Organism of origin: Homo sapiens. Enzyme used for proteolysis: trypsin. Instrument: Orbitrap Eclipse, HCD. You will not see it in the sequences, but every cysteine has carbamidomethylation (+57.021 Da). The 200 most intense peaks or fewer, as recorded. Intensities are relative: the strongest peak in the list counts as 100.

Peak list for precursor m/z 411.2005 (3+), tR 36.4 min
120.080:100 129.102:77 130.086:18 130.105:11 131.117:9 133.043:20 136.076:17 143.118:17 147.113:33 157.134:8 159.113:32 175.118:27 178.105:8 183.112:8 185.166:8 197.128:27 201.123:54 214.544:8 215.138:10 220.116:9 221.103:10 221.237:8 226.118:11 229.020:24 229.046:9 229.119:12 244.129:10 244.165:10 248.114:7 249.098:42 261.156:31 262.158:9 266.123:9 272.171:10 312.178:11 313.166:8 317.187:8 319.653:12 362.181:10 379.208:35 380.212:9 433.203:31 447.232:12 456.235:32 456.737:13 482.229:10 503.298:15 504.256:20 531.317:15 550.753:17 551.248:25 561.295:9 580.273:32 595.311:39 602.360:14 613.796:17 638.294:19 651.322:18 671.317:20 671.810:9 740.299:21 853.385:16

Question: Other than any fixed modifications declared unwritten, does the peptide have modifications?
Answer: No.

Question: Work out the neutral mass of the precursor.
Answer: It is 1230.580 Da, since (m/z − 1.00728) × 3 gives that value.

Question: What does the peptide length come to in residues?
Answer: Peptide length = 10 residues.

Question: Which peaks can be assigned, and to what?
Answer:
147.11	y1+ +K
261.16	y2+ +N
433.20	y4+ +GD
580.27	y5+ +F
740.30	y6+ +C
853.39	y7+ +L
379.21	b3+ +LQH
129.10	y1-H2O+
130.09	y1-NH3+
244.13	y2-NH3+
550.75	y9-H2O++
551.25	y9-NH3++
362.18	b3-NH3+
120.08	imm(F)
133.04	imm(C(cam))
130.11	y1-H2O+ 13C
262.16	y2+ 13C
380.21	b3+ 13C

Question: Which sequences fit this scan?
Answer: LQHLCFGDNK
Probability correct: 99%
Next best: n/a

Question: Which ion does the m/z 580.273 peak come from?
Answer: The peak at m/z 580.273 is assigned to y5+, which represents the last 5 residues (FGDNK), charge 1+.